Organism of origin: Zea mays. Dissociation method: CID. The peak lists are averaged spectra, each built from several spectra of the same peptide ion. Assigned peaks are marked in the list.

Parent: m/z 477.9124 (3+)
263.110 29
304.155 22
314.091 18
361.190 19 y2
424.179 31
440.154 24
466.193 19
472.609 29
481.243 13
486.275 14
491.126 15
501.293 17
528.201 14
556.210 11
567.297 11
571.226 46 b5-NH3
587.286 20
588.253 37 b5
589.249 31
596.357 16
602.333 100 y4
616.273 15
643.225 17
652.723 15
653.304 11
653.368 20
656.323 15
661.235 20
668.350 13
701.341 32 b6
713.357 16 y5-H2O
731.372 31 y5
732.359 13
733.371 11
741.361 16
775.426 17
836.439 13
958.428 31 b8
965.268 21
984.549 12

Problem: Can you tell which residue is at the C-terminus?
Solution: Residue: arginine (R).

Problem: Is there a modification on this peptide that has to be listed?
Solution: None.

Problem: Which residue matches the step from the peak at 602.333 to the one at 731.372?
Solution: The distance between the peaks is 129.039, which fits the residue mass of glutamate (E), 129.043.

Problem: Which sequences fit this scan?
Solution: KEDTNLEQLWR (0.99)

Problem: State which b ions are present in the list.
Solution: b5, b6 and b8.